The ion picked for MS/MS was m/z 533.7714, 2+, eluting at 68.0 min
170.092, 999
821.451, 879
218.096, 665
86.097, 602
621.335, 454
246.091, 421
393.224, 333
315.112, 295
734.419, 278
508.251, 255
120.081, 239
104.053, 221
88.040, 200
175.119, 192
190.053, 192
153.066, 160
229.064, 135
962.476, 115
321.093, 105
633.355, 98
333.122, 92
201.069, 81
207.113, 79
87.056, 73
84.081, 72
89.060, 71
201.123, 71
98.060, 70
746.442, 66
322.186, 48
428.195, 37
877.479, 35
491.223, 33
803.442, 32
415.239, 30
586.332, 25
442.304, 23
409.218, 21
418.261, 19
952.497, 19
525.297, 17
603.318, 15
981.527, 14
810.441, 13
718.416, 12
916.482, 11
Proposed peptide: NMSIIDAFR
P(correct): 99%
Lower-ranked matches: none
Calculated monoisotopic mass: 1065.5277 Da
Precursor mass error: +0.5 ppm
Explained intensity: 70%
Protein's organism: Mus musculus
Observed mass: 1065.528 Da
Ions assigned: y(7) 821.451; a(2) 218.096; immonium L/I 86.097; y(5) 621.335; b(2) 246.091; y(3) 393.224; b(3)-18 315.112; y(6) 734.419; y(4) 508.251; immonium F 120.081; immonium M 104.053; immonium D 88.040; y(1) 175.119; b(2)-17 229.064; b(3) 333.122; a(1) 87.056; int SI 201.123; y(2) 322.186; b(4)-18 428.195; y(4)-17 491.223; y(7)-18 803.442; y(8) 952.497

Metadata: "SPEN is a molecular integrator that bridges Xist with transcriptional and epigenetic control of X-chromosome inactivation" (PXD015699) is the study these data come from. The sample was obtained from Mus musculus. Conditions of this sample: material: nuclear extract; extract: GFP-trap immunoprecipitate. Digested with trypsin. Instrument: Q Exactive HF-X (fragmentation by HCD).